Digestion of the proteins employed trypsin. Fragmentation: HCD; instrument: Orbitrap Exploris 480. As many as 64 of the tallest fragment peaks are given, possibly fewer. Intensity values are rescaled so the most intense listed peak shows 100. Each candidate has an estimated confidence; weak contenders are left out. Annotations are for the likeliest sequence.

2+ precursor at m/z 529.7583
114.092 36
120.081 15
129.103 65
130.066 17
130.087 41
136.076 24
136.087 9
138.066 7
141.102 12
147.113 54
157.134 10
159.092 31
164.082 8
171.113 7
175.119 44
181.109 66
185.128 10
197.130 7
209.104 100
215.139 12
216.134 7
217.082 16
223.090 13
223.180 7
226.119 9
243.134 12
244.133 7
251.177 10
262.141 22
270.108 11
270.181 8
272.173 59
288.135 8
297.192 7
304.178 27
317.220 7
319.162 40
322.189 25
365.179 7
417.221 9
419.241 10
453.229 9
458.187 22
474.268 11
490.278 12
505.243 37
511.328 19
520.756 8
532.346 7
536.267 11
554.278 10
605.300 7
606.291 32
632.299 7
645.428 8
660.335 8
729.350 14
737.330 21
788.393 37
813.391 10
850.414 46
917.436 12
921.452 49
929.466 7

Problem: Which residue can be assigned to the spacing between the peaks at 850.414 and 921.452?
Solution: The separation is 71.038, consistent with alanine (A) at residue mass 71.037.

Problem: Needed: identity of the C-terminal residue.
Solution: Lysine, i.e. K.

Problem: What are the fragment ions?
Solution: 129.103: y1-H2O+; 130.087: y1-NH3+; 147.113: y1+; 157.134: int. AL-CO; 159.092: W immonium; 181.109: a2+; 185.128: int. AL; 209.104: b2+; 244.133: y2-H2O+; 262.141: y2+; 288.135: int. TW; 304.178: b3-H2O+; 319.162: y3+; 322.189: b3+; 417.221: int. ALMT; 453.229: b4+; 505.243: y4+; 520.756: precursor-H2O++; 536.267: b5-H2O+; 554.278: b5+; 606.291: y5+; 737.330: y6+; 850.414: y7+; 921.452: y8+

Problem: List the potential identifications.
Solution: HALMTWGDK, secure

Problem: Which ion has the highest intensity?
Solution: m/z 209.104 is assigned as b2+, that is, the first 2 residues (HA), charge 1+.

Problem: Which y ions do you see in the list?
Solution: y1, y2, y3, y4, y5, y6, y7 and y8.